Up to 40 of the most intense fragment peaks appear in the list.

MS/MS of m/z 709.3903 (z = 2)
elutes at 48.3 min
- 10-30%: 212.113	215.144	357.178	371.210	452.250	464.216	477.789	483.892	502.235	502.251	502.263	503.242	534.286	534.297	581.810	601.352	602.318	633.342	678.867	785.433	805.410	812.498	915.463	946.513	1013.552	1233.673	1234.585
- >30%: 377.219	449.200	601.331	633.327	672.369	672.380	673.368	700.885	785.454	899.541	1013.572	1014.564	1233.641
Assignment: AIGYDLLAVNPSGK (probable)
Modifications: none
Formula: C64H104N16O20
Error: +3.4 ppm
Cleavages seen: 6 of 13
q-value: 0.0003
Organism: Candidatus Lokiarchaeum
Observed mass: 1416.766 Da
Peak identities:
b5-H2O: 502.235
y5: 502.263
y6: 601.331
b6: 633.327
y7: 672.369
precursor-NH3^2+: 700.885
y8: 785.454
y10: 1013.572
y12: 1233.641

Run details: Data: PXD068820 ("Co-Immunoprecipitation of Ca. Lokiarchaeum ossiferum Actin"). Biological source: Candidatus Lokiarchaeum ossiferum. Sample details: material: formaldehyde-crosslinked cell lysate; treatment: anti-Lokiactin antibody pull-down; extract: immunoprecipitation, on-bead digest. The protease used was trypsin. Data were collected on timsTOF HT.